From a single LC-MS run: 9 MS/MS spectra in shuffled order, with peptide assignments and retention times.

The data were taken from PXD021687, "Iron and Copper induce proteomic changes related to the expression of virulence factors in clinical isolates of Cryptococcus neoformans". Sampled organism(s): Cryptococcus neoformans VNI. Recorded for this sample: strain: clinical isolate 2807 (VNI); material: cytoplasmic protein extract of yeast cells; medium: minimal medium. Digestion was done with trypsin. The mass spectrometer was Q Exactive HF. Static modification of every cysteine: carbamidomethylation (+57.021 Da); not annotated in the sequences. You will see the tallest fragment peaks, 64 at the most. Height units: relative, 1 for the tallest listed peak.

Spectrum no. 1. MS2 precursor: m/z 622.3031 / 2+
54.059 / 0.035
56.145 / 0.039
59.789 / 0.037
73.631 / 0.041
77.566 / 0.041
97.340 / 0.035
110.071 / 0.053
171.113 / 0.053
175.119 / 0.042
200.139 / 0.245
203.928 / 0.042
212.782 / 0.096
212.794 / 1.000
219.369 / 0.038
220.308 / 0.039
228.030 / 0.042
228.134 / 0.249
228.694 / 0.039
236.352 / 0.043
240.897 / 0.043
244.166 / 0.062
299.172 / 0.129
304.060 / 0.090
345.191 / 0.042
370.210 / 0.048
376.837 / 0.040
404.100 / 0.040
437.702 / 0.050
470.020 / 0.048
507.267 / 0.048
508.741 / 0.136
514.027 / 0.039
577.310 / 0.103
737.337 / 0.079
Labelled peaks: y1 +R 175.119, y5 577.310, y6 +C 737.337, y7 2+ +H 437.702, y9 2+ +AA 508.741, b2 +NL 228.134, b3 +A 299.172, b4 +A 370.210, b5 +H 507.267, a2 200.139, imm(H) 110.071
Top hit: NLAAHCSPAFR
Reliability: very strong, 99%
Eluted at 32.2 min

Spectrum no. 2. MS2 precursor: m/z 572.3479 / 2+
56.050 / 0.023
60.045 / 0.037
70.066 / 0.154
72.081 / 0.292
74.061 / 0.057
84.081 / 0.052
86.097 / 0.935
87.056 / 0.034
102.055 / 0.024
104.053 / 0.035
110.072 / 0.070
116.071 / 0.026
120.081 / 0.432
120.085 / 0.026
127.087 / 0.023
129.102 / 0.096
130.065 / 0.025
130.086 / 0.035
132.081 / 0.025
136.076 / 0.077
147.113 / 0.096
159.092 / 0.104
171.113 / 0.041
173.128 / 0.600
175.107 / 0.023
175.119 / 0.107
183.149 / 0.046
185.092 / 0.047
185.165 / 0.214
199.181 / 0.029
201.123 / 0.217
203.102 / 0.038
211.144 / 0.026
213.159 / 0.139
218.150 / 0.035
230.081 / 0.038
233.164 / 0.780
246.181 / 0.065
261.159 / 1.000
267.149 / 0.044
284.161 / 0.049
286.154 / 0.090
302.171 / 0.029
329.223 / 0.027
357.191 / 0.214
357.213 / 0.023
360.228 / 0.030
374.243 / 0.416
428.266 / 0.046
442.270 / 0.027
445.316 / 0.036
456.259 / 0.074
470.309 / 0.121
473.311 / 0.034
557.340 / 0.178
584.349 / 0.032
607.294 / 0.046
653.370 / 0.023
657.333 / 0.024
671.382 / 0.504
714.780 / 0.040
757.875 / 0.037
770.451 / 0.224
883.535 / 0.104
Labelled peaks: y1 +R 175.119, y4 +PVV 470.309, y5 +S 557.340, y6 +N 671.382, y7 +V 770.451, y8 +L 883.535, y8 2+ 442.270, b2 +LF 261.159, b3 +L 374.243, b4 +V 473.311, y6-H2O 653.370, a2 233.164, a4 445.316, int. SP 185.092, int. LV-CO 185.165, int. LV 213.159, int. SPV 284.161, int. FLV 360.228, imm(S) 60.045, imm(P) 70.066, imm(V) 72.081, imm(L/I) 86.097, imm(N) 87.056, imm(F) 120.081
Top hit: LFLVNSPVVR
Reliability: very strong, 99%
Eluted at 87.0 min

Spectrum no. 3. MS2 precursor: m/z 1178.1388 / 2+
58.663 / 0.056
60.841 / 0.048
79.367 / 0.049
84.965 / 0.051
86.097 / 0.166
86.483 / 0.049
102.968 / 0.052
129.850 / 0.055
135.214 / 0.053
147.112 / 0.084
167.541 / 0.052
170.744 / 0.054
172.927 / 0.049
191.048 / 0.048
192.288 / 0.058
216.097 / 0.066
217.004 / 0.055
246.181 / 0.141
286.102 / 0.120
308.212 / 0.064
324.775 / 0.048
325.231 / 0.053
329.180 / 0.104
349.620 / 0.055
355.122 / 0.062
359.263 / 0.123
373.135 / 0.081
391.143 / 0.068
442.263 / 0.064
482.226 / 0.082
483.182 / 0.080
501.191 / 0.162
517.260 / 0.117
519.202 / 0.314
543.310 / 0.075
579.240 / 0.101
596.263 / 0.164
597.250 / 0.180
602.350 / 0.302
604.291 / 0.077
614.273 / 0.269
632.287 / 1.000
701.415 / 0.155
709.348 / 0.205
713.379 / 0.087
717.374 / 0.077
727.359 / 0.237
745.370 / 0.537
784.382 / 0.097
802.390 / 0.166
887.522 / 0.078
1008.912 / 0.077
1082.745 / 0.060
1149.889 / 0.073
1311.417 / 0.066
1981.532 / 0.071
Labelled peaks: y1 +K 147.112, y2 +V 246.181, y3 +L 359.263, y5 +DQ 602.350, y6 +V 701.415, y8 +SV 887.522, b4 391.143, b5 +Q 519.202, b6 +L 632.287, b7 +I 745.370, b8 +G 802.390, b3-H2O 286.102, b4-H2O 373.135, b5-H2O 501.191, b6-H2O 614.273, b7-H2O 727.359, b8-H2O 784.382, a6 604.291, a7 717.374, int. SQ 216.097, int. SQL 329.180, int. SQLI 442.263, imm(L/I) 86.097
Top hit: DSTSQLIGPIEDVISVVDQLVK
Reliability: very strong, 99%
Eluted at 196.3 min

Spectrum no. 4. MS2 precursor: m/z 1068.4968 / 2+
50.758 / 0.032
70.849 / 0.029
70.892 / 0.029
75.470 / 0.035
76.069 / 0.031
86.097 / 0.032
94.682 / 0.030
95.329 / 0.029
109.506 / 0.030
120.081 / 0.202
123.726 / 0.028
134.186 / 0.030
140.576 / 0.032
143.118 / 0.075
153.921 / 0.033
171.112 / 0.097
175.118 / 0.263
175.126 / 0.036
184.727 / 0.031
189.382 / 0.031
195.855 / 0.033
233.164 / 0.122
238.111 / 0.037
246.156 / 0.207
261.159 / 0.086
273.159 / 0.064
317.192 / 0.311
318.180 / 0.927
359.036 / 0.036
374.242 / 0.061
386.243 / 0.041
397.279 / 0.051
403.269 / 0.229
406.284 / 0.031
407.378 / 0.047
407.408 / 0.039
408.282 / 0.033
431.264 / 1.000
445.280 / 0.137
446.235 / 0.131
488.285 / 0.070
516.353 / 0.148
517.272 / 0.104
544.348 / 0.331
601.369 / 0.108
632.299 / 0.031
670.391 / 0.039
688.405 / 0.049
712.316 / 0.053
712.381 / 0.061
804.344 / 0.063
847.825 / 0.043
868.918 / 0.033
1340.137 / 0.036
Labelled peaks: y1 +R 175.118, y2 +A 246.156, y3 +A 317.192, y4 +E 446.235, y5 +A 517.272, y6 +D 632.299, y8 +GD 804.344, b2 +AV 171.112, b3 +F 318.180, b4 +I 431.264, b5 +L 544.348, b6 +G 601.369, b7 +S 688.405, b7-H2O 670.391, a2 143.118, a4 403.269, a5 516.353, int. FI-CO 233.164, int. FI 261.159, int. FIL 374.242, imm(L/I) 86.097, imm(F) 120.081
Top hit: AVFILGSDGSQQEGDDAEAAR
Reliability: very strong, 99%
Eluted at 79.8 min

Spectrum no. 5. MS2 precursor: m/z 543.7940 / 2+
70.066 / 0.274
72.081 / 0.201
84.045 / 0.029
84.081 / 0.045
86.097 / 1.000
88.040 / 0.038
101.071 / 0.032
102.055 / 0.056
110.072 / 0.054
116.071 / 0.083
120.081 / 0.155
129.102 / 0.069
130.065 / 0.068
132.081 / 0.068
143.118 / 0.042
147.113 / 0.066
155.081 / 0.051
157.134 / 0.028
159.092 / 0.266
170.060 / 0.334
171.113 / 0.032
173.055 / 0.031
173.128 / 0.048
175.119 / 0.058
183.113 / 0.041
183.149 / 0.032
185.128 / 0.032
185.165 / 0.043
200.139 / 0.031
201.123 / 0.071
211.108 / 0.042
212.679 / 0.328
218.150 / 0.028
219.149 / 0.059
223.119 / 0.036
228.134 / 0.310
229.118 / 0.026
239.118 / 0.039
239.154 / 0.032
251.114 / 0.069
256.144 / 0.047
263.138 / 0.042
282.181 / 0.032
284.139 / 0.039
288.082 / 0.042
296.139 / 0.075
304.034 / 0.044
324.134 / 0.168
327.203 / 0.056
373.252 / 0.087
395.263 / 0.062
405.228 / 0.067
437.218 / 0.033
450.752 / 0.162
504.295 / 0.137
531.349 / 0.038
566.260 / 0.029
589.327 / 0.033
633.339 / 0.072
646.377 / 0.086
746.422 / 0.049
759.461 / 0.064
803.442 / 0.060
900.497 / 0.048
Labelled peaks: y1 +R 175.119, y3 +VM 405.228, y4 +V 504.295, y5 +E 633.339, y6 +L 746.422, y7 +G 803.442, y8 +P 900.497, y8 2+ 450.752, b2 +WP 284.139, a2 256.144, int. GL-CO 143.118, int. PG 155.081, int. GL 171.113, int. EV-CO 201.123, int. EV-H2O 211.108, int. EV 229.118, imm(P) 70.066, imm(V) 72.081, imm(E-H2O) 84.045, imm(L/I) 86.097, imm(E) 102.055, imm(W) 159.092
Top hit: WPGLEVVMR
Reliability: very strong, 99%
Apparently also in the isolation window: LNVIDSILAK/2 at m/z 543.33, with y1 147.113, y2 218.150, b2 228.134, b3 327.203, y5 531.349, y6 646.377, y7 759.461
Eluted at 98.1 min

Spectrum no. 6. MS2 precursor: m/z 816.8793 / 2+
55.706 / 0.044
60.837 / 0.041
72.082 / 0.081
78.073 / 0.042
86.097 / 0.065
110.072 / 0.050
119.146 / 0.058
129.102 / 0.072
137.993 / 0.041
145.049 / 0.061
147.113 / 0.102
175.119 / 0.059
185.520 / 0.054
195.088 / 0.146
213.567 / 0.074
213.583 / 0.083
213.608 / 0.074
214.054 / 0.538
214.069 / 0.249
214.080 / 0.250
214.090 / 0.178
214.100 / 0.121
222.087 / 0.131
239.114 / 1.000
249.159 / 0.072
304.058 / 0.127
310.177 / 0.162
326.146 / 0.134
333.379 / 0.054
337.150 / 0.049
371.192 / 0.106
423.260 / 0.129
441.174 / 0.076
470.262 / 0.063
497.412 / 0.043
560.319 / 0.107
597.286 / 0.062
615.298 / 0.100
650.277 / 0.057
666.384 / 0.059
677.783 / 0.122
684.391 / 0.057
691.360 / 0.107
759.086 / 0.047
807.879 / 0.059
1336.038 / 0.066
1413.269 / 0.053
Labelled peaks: y1 +K 147.113, y2 +Y 310.177, y3 +L 423.260, y4 +H 560.319, y5 +M 691.360, b2 +TH 239.114, b3 +S 326.146, b4 +D 441.174, y1-H2O 129.102, p-H2O 2+ 807.879, imm(V) 72.082, imm(L/I) 86.097, imm(H) 110.072
Top hit: THSDCEVIMHLYK
Reliability: very strong, 99%
Eluted at 55.2 min

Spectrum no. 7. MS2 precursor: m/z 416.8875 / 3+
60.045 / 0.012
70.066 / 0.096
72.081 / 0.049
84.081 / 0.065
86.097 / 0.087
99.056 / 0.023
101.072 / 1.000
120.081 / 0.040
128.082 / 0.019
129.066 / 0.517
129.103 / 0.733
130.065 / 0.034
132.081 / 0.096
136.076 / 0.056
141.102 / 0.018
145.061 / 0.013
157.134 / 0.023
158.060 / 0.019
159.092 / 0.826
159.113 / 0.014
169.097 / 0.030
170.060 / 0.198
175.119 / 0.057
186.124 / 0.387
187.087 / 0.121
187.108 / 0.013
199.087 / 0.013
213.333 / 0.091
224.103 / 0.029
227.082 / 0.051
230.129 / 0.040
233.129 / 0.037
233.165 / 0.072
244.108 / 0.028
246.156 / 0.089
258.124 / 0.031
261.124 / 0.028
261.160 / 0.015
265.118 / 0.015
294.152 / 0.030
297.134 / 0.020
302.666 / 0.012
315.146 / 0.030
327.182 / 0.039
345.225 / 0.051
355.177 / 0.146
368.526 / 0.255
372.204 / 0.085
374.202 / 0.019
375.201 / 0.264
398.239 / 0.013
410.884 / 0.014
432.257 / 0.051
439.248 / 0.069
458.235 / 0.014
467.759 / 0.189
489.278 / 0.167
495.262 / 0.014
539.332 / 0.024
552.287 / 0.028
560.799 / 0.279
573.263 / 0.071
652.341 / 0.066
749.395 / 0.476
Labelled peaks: y1 +R 175.119, y2 +A 246.156, y3 +V 345.225, y4 +S 432.257, y5 +G 489.278, y6 +Y 652.341, y7 +P 749.395, y7 2+ 375.201, y8 2+ +K 439.248, y9 2+ +G 467.759, y10 2+ +W 560.799, y10 3+ 374.202, b2 +GA 129.066, b3 +W 315.146, y10-NH3 2+ 552.287, b3-H2O 297.134, a2 101.072, p-H2O 3+ 410.884, int. GS 145.061, int. SV-CO 159.113, int. SV-H2O 169.097, int. GK 186.124, int. SV 187.108, int. AW-CO 230.129, int. PY-CO 233.129, int. WG 244.108, int. AW 258.124, int. PY 261.124, int. WGK 372.204, imm(S) 60.045, imm(P) 70.066, imm(V) 72.081, imm(K-NH3) 84.081, imm(Y) 136.076, imm(W) 159.092
Top hit: GAWGKPYGSVAR
Reliability: very strong, 99%
Eluted at 36.9 min

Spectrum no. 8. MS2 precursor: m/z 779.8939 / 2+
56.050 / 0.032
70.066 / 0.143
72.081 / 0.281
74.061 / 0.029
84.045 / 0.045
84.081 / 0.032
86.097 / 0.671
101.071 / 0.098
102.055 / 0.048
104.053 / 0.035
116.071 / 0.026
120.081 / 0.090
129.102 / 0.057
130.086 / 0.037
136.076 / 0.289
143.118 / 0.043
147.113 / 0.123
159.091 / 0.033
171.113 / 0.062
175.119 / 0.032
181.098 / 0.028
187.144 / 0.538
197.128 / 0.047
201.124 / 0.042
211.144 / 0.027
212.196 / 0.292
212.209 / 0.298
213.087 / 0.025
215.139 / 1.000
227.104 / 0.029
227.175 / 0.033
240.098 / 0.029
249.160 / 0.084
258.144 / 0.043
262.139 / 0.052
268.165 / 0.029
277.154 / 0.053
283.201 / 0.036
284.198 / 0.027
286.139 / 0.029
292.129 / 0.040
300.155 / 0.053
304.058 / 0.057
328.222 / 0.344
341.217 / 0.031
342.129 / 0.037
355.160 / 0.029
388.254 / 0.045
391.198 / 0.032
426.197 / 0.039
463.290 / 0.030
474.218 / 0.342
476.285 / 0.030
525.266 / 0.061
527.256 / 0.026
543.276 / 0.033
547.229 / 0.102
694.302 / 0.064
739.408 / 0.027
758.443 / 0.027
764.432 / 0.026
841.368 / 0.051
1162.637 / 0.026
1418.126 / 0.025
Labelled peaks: y1 +K 147.113, y2 +D 262.139, y4 +PD 474.218, y6 +GY 694.302, y7 +F 841.368, b2 +TL 215.139, b3 +L 328.222, y1-H2O 129.102, y1-NH3 130.086, b2-H2O 197.128, a1 74.061, a2 187.144, int. GI-CO 143.118, int. GI 171.113, int. PD 213.087, int. LL 227.175, int. LY-CO 249.160, int. LY 277.154, int. LYGG 391.198, imm(P) 70.066, imm(K-NH3) 84.081, imm(L/I) 86.097, imm(F) 120.081, imm(Y) 136.076
Top hit: TLLYGGIFGYPDDK
Reliability: very strong, 99%
Eluted at 112.2 min

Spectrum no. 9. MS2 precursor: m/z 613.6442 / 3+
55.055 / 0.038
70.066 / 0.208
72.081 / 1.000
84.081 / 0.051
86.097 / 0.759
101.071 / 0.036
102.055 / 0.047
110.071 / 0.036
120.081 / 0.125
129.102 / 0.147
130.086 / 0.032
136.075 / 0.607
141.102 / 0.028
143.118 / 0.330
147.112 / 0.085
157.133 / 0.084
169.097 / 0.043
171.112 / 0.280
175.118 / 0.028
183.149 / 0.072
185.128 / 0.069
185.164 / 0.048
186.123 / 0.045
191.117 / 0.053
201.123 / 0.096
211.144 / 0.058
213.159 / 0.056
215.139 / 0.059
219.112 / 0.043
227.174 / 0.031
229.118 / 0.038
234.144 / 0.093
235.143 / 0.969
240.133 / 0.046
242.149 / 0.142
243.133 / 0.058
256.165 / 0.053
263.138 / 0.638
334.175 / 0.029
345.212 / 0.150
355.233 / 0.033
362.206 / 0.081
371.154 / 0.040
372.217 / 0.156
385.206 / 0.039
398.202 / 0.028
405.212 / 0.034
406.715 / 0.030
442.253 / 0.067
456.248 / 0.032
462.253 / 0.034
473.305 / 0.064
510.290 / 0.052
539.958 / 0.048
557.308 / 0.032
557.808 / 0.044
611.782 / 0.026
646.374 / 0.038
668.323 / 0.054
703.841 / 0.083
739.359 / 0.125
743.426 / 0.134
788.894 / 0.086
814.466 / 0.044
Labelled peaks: y1 +K 147.112, y3 +PT 345.212, y4 +K 473.305, y10 2+ 611.782, y11 2+ +L 668.323, y12 2+ +A 703.841, y13 2+ +A 739.359, y14 2+ +V 788.894, b2 +VY 263.138, b3 +V 362.206, y1-H2O 129.102, y1-NH3 130.086, a2 235.143, int. VA-CO 143.118, int. AL-CO 157.133, int. VA 171.112, int. AL 185.128, int. LE-CO 215.139, int. VAA 242.149, int. LE 243.133, int. AAL 256.165, int. YVA 334.175, int. VAAL 355.233, int. AALE 385.206, int. YVAA 405.212, imm(P) 70.066, imm(V) 72.081, imm(K-NH3) 84.081, imm(L/I) 86.097, imm(E) 102.055, imm(F) 120.081, imm(Y) 136.075
Top hit: VYVAALEFDENDKPTK
Reliability: very strong, 99%
Eluted at 71.4 min